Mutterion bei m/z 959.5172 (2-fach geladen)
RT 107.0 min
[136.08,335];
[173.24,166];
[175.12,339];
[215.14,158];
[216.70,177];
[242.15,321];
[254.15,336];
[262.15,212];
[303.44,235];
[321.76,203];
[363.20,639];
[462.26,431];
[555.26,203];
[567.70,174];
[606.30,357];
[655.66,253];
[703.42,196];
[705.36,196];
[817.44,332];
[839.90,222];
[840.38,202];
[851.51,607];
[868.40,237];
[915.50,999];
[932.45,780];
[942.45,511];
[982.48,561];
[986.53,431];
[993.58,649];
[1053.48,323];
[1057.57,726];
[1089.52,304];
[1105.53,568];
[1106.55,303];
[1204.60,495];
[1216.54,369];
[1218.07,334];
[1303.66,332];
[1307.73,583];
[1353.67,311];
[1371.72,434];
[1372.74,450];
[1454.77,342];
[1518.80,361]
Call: GTIQFGGTVAAPIVGNIM[Oxidation]R - 90%
PTMs: oxidation on M18; Formula: C84H140N24O25S; Monoisotopic mass: 1917.0142 Da; Explained intensity: 35%; Bonds covered: 8 of 18; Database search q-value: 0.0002; From protein: serine-type D-Ala-D-Ala carboxypeptidase (BATR1942_05375, A0ABM5LW03); Residues whose order the peaks leave open: G1-Q4, G6-V9, P12-I13, G15-M18
Fragment ions:
  175.12 y1
  254.15 b3-H2O
  606.30 y5
  705.36 y6
  915.50 y8
  986.53 y9
  993.58 y10-CH4SO
  1057.57 y10
  1307.73 y14-CH4SO
  1371.72 y14
  1372.74 y14 iso1
  1518.80 y15

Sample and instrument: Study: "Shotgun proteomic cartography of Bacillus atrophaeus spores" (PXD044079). Biological source: Bacillus atrophaeus ATCC 9372. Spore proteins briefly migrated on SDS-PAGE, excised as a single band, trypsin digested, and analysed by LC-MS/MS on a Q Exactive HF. The sample: strain: ATCC 9372; material: spores; extract: SDS-PAGE single band, trypsin digest. For digestion, trypsin was used. Acquisition instrument: Q Exactive HF.